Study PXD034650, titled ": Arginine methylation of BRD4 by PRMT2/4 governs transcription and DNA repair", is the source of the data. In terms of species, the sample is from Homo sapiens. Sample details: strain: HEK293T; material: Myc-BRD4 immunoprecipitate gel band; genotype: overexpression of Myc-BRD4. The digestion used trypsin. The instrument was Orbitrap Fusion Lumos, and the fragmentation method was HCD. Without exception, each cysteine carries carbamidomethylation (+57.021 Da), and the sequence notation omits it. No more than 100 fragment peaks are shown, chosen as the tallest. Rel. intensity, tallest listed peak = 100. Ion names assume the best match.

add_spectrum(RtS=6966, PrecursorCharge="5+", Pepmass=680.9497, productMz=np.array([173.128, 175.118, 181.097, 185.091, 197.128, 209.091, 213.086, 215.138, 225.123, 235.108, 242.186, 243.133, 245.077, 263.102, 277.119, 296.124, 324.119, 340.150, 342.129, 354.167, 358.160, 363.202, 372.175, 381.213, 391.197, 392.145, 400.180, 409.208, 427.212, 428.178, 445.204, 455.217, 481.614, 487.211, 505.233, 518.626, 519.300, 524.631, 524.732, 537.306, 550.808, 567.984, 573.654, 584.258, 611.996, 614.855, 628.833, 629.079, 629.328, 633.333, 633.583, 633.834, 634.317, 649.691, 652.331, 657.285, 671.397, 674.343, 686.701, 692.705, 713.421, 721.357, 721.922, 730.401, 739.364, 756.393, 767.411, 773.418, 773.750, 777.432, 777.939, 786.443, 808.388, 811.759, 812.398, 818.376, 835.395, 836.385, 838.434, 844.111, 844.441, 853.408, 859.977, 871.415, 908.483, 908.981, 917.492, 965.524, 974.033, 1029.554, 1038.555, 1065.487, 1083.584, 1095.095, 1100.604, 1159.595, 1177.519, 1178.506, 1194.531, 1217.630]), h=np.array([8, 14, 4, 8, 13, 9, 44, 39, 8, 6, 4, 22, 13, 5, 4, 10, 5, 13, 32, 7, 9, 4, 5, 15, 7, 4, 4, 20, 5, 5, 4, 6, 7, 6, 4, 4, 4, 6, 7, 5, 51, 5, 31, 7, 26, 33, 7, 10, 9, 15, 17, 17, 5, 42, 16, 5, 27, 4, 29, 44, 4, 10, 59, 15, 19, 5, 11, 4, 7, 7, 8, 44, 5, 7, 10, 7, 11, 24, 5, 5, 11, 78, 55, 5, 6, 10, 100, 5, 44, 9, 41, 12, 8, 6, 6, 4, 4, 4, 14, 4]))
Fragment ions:
175.118,y1+
1100.604,y9+
550.808,y9++
614.855,y10++
671.397,y11++
721.922,y12++
481.614,y12+++
786.443,y13++
524.631,y13+++
859.977,y14++
573.654,y14+++
917.492,y15++
611.996,y15+++
974.033,y16++
649.691,y16+++
1038.555,y17++
692.705,y17+++
1095.095,y18++
730.401,y18+++
773.418,y19+++
811.759,y20+++
844.111,y21+++
756.393,b7+
871.415,b8+
1083.584,y9-NH3+
777.432,y13-H2O++
908.483,y15-H2O++
908.981,y15-NH3++
965.524,y16-NH3++
1029.554,y17-H2O++
209.091,b2-H2O+
296.124,b3-H2O+
409.208,b4-H2O+
537.306,b5-H2O+
652.331,b6-NH3+
739.364,b7-NH3+
853.408,b8-H2O+
1065.487,b10-H2O+
1194.531,b11-H2O+
185.091,int. PS
197.128,int. TL-H2O
213.086,int. N(+0.98)P
215.138,int. TL
225.123,int. EI-H2O
235.108,int. DF-CO
242.186,int. LK
243.133,int. EI
245.077,int. DE
263.102,int. DF
277.119,int. FE
324.119,int. PDE-H2O
340.150,int. DEI-H2O
342.129,int. PDE
354.167,int. EIE-H2O
358.160,int. DEI
372.175,int. EIE
392.145,int. DFE
445.204,int. KNSN(+0.98)
455.217,int. PDEI
505.233,int. EIDF
584.258,int. PDEIE
773.750,y19+++ isotope
777.939,y13-H2O++ isotope
844.441,y21+++ isotope
Suggested sequence: EPSLKNSN(+0.98)PDEIEIDFETLKPSTLRELER
Assignment confidence: 65%
Other candidates: EPSLKN(+0.98)SNPDEIEIDFETLKPSTLRELER 30%
The doubt is over which residue is modified.
Protein match: Bromodomain-containing protein 4 (BRD4, O60885)
Position in protein: 641-669
Observed mass: 3399.712 Da